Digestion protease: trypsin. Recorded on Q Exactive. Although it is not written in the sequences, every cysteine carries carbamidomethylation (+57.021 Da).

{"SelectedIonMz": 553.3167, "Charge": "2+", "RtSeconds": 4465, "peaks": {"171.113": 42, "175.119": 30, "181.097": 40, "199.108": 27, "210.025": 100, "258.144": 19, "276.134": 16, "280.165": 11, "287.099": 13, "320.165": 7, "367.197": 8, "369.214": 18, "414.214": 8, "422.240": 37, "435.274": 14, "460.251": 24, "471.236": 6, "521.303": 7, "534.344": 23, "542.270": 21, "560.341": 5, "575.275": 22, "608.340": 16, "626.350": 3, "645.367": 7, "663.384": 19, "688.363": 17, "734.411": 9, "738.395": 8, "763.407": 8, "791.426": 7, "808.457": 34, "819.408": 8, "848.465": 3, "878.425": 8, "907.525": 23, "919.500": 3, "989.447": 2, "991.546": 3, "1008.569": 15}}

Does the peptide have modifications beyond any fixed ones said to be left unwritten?
No, none.

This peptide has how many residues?
Residue count: 10.

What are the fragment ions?
y3+ +FQK: 422.240
y4+ +V: 521.303
y5+ +S: 608.340
y7+ +SL: 808.457
y8+ +V: 907.525
y9+ +T: 1008.569
b2+ +PT: 199.108
y2-NH3+: 258.144
y7-NH3+: 791.426
y9-NH3+: 991.546
b2-H2O+: 181.097
b3-H2O+: 280.165
b4-H2O+: 367.197
a2+: 171.113
internal-FQ: 276.134

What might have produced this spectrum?
- PTVSLSVFQK 0.99